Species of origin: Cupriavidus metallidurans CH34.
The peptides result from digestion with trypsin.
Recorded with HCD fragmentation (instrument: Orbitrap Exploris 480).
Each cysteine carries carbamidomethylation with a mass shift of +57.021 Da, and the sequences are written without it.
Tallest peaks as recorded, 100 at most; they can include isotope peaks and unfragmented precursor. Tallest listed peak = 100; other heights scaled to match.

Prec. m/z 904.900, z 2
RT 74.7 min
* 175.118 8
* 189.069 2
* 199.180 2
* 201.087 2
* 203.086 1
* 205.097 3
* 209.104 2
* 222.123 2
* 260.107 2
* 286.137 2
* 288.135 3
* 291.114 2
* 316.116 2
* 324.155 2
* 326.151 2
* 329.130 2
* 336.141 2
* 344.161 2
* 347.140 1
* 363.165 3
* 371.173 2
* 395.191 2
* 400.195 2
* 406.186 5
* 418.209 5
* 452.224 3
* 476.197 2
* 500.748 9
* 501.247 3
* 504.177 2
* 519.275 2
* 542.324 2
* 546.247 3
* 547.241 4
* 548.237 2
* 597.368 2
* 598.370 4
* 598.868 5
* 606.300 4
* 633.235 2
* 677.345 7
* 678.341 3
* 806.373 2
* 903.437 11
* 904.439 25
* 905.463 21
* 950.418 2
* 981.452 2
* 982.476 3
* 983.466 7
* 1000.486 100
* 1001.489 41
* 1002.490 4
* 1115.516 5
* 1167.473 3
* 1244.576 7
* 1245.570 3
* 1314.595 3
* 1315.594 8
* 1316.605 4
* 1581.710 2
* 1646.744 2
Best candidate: GTFGMAEDPPEASIACR 99%
Molecular formula: C75H117N21O27S2
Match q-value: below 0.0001
Organism: Cupriavidus metallidurans
Observed mass: 1807.785 Da
Order not fixed by the main ion series: G1-G4, A15-C16
Marked peaks: 175.118 -> y1 +R, 406.186 -> y3 +AC, 519.275 -> y4 +I, 606.300 -> y5 +S, 677.345 -> y6 +A, 806.373 -> y7 +E, 452.224 -> y8++ +P, 1000.486 -> y9 +P, 500.748 -> y9++, 1115.516 -> y10 +D, 1244.576 -> y11 +E, 1315.594 -> y12 +A, 363.165 -> b4, 982.476 -> y9-H2O, 983.466 -> y9-NH3, 288.135 -> b3-H2O, 476.197 -> b5-H2O, 547.241 -> b6-H2O, 189.069 -> GM internal, 201.087 -> AE internal, 203.086 -> MA internal, 205.097 -> FG internal, 260.107 -> GMA internal, 316.116 -> AED internal, 324.155 -> PPE internal, 395.191 -> PPEA internal, 501.247 -> y9++ iso1, 1001.489 -> y9 iso1, 1002.490 -> y9 iso2, 1245.570 -> y11 iso1, 1316.605 -> y12 iso1